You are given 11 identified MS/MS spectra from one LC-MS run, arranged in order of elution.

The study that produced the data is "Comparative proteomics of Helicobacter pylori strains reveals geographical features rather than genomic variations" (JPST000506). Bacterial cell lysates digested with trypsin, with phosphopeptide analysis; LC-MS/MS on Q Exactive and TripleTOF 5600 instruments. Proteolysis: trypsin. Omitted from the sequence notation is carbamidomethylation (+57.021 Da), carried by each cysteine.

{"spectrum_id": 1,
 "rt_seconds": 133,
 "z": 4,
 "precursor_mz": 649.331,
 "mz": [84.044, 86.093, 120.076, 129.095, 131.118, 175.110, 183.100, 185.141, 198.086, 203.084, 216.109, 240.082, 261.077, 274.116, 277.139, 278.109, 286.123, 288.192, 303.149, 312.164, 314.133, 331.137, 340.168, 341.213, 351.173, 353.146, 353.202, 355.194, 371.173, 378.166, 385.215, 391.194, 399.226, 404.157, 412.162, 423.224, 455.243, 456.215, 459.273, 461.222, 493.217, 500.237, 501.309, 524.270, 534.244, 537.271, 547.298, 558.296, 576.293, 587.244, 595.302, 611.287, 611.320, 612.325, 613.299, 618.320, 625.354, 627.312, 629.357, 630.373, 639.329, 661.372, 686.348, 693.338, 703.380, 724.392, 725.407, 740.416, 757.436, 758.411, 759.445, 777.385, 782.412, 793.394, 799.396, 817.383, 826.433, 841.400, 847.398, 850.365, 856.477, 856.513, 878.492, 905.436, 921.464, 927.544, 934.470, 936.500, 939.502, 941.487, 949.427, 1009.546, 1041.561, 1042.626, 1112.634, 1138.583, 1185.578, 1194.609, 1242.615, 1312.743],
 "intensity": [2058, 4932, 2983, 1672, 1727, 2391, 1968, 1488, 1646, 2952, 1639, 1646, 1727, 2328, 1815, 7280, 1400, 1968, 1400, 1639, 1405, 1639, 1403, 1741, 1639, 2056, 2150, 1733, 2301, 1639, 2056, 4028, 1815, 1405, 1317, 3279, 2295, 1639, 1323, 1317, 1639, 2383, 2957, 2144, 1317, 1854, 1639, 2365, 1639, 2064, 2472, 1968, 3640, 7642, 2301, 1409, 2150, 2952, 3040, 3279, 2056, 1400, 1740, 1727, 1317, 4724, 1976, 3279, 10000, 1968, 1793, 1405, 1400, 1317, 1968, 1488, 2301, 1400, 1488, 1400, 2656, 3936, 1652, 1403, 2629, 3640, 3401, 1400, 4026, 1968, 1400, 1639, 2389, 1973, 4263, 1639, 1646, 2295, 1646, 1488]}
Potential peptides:
1. YNILAQSGSFAMAQANAVQQNVLR, fairly high, 90%
Fragment matches:
501.309 → y4
757.436 → y6
856.513 → y7
927.544 → y8
1041.561 → y9
1112.634 → y10
278.109 → b2
391.194 → b3
703.380 → b6
934.470 → b9
740.416 → y6-NH3
612.325 → y11-NH3^2
558.296 → b5-NH3
686.348 → b6-NH3
84.044 → imm. Q-NH3

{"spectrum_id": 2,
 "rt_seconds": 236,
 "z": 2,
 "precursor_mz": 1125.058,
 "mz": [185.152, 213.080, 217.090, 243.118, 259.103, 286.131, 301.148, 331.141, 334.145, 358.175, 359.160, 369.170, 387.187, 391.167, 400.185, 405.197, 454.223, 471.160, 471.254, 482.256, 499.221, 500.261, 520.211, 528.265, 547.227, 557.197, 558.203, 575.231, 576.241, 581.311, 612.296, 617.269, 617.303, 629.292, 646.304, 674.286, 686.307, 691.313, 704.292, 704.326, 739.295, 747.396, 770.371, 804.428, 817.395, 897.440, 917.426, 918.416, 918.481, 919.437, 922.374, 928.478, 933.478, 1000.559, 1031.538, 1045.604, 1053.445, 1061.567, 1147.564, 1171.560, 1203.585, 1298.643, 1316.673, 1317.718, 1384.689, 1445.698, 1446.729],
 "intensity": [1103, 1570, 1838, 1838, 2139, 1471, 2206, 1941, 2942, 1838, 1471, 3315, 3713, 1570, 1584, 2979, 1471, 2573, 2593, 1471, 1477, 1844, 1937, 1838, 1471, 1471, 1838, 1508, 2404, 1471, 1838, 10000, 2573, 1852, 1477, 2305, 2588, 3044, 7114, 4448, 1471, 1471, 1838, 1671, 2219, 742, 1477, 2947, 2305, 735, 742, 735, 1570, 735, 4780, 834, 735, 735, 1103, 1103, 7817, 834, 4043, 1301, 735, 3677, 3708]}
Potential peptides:
1. FWGSNVIEIGDLTISPDEEK, fairly high, 90%
Fragment matches:
405.197 → y3
617.269 → y5
817.395 → y7
1031.538 → y9
1203.585 → y11
1316.673 → y12
1445.698 → y13
691.313 → b6
387.187 → y3-H2O
686.307 → y6-H2O
1298.643 → y12-H2O
575.231 → b5-NH3
674.286 → b6-NH3
259.103 → int(GSN)
301.148 → int(SNV)
331.141 → int(WGS)
358.175 → int(GSNV)

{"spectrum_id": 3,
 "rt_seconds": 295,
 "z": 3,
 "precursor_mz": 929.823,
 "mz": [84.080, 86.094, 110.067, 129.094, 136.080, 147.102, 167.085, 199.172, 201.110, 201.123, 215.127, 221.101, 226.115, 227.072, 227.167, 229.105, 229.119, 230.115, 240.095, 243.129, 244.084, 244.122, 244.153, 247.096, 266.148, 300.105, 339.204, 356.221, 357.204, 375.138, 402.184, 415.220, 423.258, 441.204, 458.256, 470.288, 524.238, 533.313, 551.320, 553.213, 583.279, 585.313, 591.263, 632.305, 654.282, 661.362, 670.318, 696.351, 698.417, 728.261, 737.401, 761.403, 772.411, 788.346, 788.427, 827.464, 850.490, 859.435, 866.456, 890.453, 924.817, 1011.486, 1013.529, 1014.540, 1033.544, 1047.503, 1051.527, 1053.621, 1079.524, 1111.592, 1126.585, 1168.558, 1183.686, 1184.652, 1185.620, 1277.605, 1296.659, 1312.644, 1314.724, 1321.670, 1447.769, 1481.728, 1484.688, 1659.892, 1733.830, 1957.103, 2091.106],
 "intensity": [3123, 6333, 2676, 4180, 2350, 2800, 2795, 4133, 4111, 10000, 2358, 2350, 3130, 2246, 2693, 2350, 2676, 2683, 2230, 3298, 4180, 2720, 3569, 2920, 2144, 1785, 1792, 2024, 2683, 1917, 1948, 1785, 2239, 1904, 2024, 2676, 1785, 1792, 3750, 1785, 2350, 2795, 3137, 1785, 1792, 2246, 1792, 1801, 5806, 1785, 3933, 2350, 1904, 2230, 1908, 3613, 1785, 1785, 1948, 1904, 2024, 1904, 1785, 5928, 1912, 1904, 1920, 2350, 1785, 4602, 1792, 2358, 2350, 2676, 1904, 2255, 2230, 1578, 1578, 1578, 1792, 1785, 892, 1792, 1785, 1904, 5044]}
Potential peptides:
1. DILDKIELIGNENHGLYLADQYIK, fairly high, 90%
Fragment matches:
423.258 → y3
551.320 → y4
1013.529 → y8
229.119 → b2
585.313 → b5
698.417 → b6
827.464 → b7
1053.621 → b9
533.313 → y4-H2O
1312.644 → b23-NH3^2
201.123 → a2
84.080 → imm. K-NH3
86.094 → imm. L/I

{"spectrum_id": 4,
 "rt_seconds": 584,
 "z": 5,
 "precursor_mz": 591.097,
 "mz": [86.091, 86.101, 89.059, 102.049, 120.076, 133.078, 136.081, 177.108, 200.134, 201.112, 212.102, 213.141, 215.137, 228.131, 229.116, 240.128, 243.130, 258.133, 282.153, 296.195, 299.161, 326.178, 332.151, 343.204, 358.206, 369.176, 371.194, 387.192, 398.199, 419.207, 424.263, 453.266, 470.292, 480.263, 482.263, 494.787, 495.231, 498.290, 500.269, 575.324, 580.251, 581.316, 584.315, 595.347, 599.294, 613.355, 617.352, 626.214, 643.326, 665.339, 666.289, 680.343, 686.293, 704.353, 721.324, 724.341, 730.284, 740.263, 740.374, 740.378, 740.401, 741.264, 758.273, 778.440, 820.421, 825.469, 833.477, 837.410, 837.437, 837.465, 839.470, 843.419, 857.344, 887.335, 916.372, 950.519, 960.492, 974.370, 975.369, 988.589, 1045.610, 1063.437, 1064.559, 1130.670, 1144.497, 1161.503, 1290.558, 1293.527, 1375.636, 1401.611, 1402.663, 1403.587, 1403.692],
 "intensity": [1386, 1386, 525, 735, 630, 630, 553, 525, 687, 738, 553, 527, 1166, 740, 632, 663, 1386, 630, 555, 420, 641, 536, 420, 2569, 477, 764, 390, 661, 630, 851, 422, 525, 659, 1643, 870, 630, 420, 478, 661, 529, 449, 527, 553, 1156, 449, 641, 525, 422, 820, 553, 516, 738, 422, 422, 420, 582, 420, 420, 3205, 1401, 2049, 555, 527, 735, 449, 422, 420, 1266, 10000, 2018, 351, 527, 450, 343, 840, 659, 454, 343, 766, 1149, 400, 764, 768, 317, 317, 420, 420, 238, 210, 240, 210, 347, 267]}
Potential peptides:
1. LEIGSLVEDDFHNFSALNLPPYHPAR, fairly high, 90%
Fragment matches:
343.204 → y3
480.263 → y4
643.326 → y5
740.378 → y6
837.437 → y7
950.519 → y8
1064.559 → y9
704.353 → y18^3
243.130 → b2
500.269 → b5
613.355 → b6
326.178 → y3-NH3
820.421 → y7-NH3
482.263 → b5-H2O
595.347 → b6-H2O
215.137 → a2
495.231 → int(PPYH)

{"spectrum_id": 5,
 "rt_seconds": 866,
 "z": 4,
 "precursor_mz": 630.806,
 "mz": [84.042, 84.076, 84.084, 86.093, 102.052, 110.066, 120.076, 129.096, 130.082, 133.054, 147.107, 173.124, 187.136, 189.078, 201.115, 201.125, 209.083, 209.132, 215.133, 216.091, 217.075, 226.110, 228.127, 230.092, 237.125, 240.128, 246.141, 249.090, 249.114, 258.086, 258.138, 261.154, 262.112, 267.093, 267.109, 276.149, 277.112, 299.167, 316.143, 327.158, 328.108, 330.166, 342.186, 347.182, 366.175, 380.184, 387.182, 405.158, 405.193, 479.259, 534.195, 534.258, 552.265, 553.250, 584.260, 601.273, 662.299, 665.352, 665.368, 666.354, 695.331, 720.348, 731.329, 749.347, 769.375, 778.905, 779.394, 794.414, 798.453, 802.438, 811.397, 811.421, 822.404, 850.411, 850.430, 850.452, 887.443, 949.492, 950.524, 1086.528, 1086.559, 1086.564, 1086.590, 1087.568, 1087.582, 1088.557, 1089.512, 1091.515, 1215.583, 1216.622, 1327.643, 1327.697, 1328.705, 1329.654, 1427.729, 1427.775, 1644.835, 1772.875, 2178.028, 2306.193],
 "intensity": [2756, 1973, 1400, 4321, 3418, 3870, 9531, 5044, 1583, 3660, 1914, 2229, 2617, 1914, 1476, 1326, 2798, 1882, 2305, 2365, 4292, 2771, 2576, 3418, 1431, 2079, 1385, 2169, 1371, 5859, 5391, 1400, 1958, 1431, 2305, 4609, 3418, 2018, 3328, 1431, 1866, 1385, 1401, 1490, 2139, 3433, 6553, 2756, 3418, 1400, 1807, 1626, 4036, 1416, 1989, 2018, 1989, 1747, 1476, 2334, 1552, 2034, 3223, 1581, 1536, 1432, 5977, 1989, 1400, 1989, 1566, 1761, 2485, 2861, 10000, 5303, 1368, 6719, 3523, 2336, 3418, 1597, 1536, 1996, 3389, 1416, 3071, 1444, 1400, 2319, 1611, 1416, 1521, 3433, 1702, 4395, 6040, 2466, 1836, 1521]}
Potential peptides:
1. TNKPCFESEVLEHVANLFEEK, high, 99%
Fragment matches:
405.193 → y3
552.265 → y4
665.352 → y5
779.394 → y6
850.430 → y7
949.492 → y8
1086.559 → y9
1215.583 → y10
1328.705 → y11
1427.775 → y12
778.905 → y13^2
822.404 → y14^2
1772.875 → y15
601.273 → b5
387.182 → y3-H2O
534.258 → y4-H2O
584.260 → b5-NH3
731.329 → b6-NH3
366.175 → int(EHV)
405.158 → int(PCF)
479.259 → int(VLEH)
1087.568 → y9 M+1

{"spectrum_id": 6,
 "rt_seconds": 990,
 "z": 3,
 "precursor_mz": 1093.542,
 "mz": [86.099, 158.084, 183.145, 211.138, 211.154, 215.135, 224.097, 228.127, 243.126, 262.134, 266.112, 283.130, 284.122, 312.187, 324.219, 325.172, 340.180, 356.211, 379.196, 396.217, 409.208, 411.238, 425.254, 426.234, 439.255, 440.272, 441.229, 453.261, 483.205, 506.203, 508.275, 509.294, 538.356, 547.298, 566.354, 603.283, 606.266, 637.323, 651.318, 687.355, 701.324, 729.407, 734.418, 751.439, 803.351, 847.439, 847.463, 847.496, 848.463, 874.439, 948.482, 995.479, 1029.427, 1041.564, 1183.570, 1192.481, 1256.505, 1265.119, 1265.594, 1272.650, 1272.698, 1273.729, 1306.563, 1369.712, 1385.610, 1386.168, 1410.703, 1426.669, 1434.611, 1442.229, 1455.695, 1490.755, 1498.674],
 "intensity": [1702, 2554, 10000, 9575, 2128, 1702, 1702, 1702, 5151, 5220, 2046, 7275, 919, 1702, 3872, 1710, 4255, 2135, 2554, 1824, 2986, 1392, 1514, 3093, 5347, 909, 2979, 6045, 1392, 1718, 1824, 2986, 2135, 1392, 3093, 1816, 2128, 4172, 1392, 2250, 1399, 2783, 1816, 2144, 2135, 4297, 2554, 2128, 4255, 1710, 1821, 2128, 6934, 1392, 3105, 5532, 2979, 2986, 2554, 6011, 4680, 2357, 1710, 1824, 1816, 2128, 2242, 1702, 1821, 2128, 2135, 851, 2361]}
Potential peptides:
1. NAPILELYPEM(ox)DGRFEDPNLTPLEVFDK, fairly high, 90%
Fragment matches:
409.208 → y3
508.275 → y4
637.323 → y5
847.463 → y7
1272.698 → y11
396.217 → b4
751.439 → b7
1265.119 → b22^2
1386.168 → b24^2
1369.712 → y12-H2O
266.112 → b3-NH3
379.196 → b4-NH3
734.418 → b7-NH3
1385.610 → b12-NH3
1426.669 → b25-H2O^2
86.099 → imm. L/I

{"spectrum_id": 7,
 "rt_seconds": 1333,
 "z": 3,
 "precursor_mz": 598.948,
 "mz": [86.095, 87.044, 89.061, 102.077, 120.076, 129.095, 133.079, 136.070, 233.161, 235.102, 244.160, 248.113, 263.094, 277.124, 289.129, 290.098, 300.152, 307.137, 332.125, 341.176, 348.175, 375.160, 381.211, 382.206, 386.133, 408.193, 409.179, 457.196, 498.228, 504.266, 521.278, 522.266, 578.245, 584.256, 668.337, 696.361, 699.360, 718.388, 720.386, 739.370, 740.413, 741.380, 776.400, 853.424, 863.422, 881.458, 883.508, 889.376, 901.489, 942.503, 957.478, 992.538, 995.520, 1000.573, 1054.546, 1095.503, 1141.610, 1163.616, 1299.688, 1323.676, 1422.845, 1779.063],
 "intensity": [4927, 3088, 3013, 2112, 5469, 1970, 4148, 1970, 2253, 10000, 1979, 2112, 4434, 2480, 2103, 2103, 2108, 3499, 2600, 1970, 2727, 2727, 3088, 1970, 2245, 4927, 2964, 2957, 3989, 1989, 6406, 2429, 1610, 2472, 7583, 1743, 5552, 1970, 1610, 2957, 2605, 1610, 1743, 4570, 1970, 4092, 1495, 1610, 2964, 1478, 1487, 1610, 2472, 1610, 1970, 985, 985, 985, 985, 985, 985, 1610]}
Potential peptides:
1. DFSFSASSLNAFLTCK, fairly high, 90%
Fragment matches:
408.193 → y3
521.278 → y4
668.337 → y5
739.370 → y6
853.424 → y7
332.125 → b3-H2O
86.095 → imm. L/I

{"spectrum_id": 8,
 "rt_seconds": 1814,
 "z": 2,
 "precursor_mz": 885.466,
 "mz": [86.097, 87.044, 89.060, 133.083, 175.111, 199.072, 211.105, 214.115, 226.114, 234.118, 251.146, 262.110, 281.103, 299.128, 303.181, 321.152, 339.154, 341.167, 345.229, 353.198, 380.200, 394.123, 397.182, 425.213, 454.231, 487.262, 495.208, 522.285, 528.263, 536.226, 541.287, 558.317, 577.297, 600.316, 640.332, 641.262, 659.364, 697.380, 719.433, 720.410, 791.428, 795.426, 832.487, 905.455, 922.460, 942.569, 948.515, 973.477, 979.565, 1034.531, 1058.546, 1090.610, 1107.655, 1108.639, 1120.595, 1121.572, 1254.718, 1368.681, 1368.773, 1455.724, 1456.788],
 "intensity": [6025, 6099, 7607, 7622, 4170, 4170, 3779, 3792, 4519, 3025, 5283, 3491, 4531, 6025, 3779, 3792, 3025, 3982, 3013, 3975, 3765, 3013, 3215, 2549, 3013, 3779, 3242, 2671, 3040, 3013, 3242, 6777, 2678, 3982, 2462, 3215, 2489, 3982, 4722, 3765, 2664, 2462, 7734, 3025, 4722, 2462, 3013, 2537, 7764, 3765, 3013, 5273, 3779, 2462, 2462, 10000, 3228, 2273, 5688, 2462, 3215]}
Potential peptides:
1. VNTSNFQFLFNLGLR, fairly high, 90%
Fragment matches:
345.229 → y3
719.433 → y6
832.487 → y7
979.565 → y8
1254.718 → y10
214.115 → b2
1090.610 → y9-NH3
86.097 → imm. L/I

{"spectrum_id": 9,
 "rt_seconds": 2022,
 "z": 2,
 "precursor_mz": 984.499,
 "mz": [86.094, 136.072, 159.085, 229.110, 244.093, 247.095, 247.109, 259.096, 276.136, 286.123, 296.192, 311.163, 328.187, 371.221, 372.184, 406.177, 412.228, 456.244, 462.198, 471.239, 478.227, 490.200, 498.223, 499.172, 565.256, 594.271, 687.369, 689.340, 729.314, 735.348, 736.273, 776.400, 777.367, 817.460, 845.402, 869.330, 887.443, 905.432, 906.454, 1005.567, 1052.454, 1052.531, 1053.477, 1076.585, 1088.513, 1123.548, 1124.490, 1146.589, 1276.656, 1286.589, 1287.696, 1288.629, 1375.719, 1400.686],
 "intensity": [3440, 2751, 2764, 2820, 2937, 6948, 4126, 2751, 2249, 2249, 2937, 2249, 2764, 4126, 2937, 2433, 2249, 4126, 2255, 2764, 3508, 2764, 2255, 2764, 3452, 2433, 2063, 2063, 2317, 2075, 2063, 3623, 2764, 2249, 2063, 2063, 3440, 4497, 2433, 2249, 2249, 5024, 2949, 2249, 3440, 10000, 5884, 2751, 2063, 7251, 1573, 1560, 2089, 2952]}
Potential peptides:
1. GAVVELLYAFESGNEEIK, fairly high, 90%
Fragment matches:
689.340 → y6
905.432 → y8
1123.548 → y10
1286.589 → y11
456.244 → b5
86.094 → imm. L/I

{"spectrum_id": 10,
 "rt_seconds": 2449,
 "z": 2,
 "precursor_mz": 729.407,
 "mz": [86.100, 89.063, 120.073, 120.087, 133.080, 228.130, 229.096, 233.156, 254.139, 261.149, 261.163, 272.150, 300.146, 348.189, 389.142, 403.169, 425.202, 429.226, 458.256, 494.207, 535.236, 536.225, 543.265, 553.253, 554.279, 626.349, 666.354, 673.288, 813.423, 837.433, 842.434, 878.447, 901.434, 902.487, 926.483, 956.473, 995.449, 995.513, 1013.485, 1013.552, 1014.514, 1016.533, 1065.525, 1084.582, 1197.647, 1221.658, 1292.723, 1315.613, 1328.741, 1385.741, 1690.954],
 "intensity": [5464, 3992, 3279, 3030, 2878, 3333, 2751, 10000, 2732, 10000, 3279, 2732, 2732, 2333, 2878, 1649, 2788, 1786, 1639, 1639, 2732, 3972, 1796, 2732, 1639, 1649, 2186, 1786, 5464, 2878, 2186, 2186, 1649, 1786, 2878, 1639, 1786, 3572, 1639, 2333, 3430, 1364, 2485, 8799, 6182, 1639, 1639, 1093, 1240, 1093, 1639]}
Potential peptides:
1. LFLASLFLQYDK, high, 99%
Fragment matches:
425.202 → y3
553.253 → y4
666.354 → y5
813.423 → y6
926.483 → y7
1084.582 → y9
1197.647 → y10
261.163 → b2
536.225 → y4-NH3
995.513 → y8-H2O

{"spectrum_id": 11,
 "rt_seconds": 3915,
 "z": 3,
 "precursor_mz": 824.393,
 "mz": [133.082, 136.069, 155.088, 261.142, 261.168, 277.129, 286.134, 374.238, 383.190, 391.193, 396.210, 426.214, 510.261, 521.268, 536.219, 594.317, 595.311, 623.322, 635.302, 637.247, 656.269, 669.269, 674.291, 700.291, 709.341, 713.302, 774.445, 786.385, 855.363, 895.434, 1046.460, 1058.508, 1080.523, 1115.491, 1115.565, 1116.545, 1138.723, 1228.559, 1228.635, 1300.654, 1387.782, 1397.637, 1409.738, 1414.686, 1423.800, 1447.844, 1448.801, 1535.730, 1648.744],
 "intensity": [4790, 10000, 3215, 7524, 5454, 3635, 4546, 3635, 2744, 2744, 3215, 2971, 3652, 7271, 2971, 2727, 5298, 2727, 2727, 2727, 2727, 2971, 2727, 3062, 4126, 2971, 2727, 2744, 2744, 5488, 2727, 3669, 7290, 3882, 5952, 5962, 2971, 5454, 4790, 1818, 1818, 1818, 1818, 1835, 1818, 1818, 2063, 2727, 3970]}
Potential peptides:
1. FNQGGSVIYNYIGYWDGYLGGK, fairly high, 90%
Fragment matches:
374.238 → y4
594.317 → y6
709.341 → y7
895.434 → y8
1058.508 → y9
1080.523 → b10
786.385 → b8-NH3